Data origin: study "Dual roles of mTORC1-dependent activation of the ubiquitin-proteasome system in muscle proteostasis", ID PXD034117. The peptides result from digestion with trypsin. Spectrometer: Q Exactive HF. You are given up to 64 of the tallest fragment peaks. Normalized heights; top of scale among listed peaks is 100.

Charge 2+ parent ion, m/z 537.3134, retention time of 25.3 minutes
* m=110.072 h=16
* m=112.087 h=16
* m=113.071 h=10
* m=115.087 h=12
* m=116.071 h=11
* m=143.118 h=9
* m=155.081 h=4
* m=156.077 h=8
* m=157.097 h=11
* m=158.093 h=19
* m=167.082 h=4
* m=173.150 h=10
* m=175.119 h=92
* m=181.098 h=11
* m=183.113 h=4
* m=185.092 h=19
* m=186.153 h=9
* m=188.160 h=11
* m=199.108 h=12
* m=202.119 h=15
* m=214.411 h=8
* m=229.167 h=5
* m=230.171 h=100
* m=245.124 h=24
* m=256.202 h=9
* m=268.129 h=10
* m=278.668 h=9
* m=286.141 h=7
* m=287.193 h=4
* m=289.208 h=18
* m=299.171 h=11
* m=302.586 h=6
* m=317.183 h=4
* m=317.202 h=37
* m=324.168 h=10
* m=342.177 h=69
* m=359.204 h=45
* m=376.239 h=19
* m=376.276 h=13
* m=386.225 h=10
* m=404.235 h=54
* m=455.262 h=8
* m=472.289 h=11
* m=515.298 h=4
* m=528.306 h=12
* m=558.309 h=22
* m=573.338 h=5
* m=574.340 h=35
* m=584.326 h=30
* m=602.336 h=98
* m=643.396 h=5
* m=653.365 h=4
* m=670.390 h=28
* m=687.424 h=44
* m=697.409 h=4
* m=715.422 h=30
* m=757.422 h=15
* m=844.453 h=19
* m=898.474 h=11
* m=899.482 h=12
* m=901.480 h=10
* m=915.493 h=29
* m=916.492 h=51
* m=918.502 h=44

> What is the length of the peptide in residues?
8 residues.

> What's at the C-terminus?
Arginine [R].

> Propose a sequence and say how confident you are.
(tmt)-SSPTIPSR
Reliability: 99%

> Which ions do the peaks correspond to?
230.17,cleaved tag
602.34,b4
175.12,y1
342.18,y3-NH3
404.24,b2
359.20,y3
687.42,a5
317.20,b1
574.34,a4
715.42,b5
584.33,b4-H2O
670.39,y6
245.12,y2-NH3
158.09,y1-NH3
376.24,a2
185.09,int SP
289.21,a1
112.09,imm(R-NH3)
757.42,y7
528.31,precursor-H2O++
199.11,int PT
157.10,int SP-CO
181.10,int PT-H2O
472.29,y4
268.13,int SPT-H2O
386.23,b2-H2O
455.26,y4-NH3
286.14,int SPT
573.34,y5
653.37,y6-NH3
167.08,int SP-H2O
697.41,b5-H2O

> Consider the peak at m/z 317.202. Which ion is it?
Peak m/z 317.202 -> b1: the first residue (S), charge 1+.

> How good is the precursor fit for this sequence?
The calculated m/z equals 537.3113; accordingly, the error equals +4.0 ppm.

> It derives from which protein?
Cytochrome b-c1 complex subunit 9 (Uqcr10, Q8R1I1), residues 2 to 9.

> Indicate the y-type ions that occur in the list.
y1, y3, y4, y5, y6 and y7.